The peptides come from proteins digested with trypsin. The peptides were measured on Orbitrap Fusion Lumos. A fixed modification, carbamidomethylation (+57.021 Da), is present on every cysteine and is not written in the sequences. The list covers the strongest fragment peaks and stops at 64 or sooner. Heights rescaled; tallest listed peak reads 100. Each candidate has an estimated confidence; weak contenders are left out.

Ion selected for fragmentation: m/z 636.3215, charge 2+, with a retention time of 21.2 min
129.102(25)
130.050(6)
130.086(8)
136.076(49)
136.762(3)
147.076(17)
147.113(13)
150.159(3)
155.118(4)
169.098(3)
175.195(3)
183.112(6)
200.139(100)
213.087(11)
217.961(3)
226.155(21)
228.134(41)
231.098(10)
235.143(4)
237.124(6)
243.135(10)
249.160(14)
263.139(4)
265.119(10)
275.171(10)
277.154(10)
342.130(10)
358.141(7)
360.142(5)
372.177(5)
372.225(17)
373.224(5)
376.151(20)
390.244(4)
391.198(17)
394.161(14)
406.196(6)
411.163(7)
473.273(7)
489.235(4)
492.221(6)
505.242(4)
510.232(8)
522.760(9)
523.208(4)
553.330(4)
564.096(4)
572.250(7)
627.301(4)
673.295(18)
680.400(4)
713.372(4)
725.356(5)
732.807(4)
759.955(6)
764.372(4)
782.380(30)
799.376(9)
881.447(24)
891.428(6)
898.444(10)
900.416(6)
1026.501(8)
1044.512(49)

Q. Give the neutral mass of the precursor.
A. 1270.628 Da, the result of (m/z minus 1.00728) times 2.

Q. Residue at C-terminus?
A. Glutamine, Q.

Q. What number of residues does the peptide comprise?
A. Length: 11 residues.

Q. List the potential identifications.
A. NIYVGHDTPKQ [high, 99%]

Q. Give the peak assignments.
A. {"y1": 147.076, "y2": 275.171, "y3": 372.225, "y4": 473.273, "y6": 725.356, "y7": 782.380, "y8": 881.447, "y9": 1044.512, "y9++": 522.760, "b2": 228.134, "b3": 391.198, "b7": 799.376, "b8": 900.416, "y1-NH3": 130.050, "y7-H2O": 764.372, "y9-H2O": 1026.501, "a2": 200.139, "PK internal": 226.155, "YV-CO internal": 235.143, "IY-CO internal": 249.160, "YV internal": 263.139, "IY internal": 277.154, "GHDT internal": 411.163, "imm. Y": 136.076}

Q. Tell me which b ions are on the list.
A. b2, b3, b7 and b8.

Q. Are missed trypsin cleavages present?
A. 1, on the C-terminal side of K10.

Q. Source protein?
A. T9SS C-terminal target domain-containing protein (CTM59_08490, A0A2M8TJR0), residues 358 to 368; the same sequence is also encoded elsewhere (other genes: 13).